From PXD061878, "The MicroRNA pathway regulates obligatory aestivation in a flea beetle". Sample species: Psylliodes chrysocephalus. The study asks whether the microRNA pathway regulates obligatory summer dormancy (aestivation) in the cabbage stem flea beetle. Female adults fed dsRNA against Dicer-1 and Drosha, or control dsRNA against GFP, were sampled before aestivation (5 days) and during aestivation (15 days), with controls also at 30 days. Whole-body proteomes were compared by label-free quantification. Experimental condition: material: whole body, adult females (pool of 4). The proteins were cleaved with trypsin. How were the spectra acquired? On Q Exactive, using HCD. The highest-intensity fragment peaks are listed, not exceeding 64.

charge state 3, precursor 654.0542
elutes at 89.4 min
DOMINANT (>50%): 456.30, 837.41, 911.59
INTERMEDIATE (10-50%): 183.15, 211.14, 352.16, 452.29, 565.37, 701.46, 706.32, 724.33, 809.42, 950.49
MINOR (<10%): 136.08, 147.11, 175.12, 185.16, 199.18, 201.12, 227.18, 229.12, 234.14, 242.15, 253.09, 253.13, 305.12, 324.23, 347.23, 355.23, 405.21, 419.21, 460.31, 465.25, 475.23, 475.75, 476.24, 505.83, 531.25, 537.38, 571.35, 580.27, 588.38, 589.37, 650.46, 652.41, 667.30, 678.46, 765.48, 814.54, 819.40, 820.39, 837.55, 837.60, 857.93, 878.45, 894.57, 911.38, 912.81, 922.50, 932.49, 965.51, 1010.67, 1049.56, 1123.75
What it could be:
- DHVLDSGILVPLLQILSK (0.99)
PTMs: none | Calculated monoisotopic mass: 1959.1405 Da | Cleavages seen: 16 of 17 | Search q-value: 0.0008 | From protein: Importin subunit alpha (PSYICH_LOCUS14783, A0A9P0GI08) | Position in protein: 193-210 | Taxon: Psylliodes chrysocephalus | Measured neutral mass: 1959.141 Da | Order not shown by the fragments: D1-H2
Fragment ions:
y1 147.11
y2 234.14
y3 347.23
y4 460.31
y5 588.38
y6 701.46
y7 814.54
y8 911.59
y8 2+ 456.30
y9 1010.67
y9 2+ 505.83
y10 1123.75
b2 253.09
b3 352.16
b4 465.25
b5 580.27
b6 667.30
b7 724.33
b8 837.41
b8 2+ 419.21
b9 950.49
b9 2+ 475.75
b10 1049.56
y5-NH3 571.35
y8-NH3 894.57
b7-H2O 706.32
b8-H2O 819.40
b9-H2O 932.49
a8 809.42
a9 922.50
int(PL-CO) 183.15
int(IL-CO) 199.18
int(LS) 201.12
int(PL) 211.14
int(IL) 227.18
int(LD) 229.12
int(LQ) 242.15
int(PLL) 324.23
int(LLQ) 355.23
int(PLLQ) 452.29
int(PLLQI) 565.37
int(PLLQIL) 678.46